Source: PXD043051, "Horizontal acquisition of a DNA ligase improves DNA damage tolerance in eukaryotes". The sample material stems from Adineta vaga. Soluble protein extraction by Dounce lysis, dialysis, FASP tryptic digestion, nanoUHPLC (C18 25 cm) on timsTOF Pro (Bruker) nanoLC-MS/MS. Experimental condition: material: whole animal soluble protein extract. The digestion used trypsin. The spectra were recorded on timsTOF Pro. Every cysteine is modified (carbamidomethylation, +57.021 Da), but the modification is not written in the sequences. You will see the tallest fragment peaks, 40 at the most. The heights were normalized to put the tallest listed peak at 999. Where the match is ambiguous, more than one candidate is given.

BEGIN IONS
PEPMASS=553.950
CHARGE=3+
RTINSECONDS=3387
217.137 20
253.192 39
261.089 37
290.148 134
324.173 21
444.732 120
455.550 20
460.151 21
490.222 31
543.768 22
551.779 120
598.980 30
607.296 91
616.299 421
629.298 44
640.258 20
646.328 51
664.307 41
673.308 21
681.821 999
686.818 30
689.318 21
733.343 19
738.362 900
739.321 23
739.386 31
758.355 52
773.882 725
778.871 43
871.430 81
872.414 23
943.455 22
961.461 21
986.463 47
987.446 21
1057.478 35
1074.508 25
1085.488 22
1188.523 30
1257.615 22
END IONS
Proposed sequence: IAIMEVDLERAEDR (confidence 0.99)
Formula: C69H118N20O25S
Calculated mass: 1658.8298 Da
Share of listed intensity explained: 85%
Bonds covered: 9 of 13
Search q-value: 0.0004
Precursor neutral mass: 1658.828 Da
Annotated peaks:
| m/z | ion |
|---|---|
| 261.089 | ME internal |
| 290.148 | y(2) |
| 444.732 | y(7) 2+ |
| 490.222 | y(4) |
| 551.779 | y(9) 2+ |
| 607.296 | y(10)-H2O 2+ |
| 616.299 | y(10) 2+ |
| 629.298 | y(5)-NH3 |
| 646.328 | y(5) |
| 673.308 | y(11)-NH3 2+ |
| 681.821 | y(11) 2+ |
| 738.362 | y(12) 2+ |
| 773.882 | y(13) 2+ |
| 871.430 | y(7)-NH3 |
| 986.463 | y(8)-NH3 |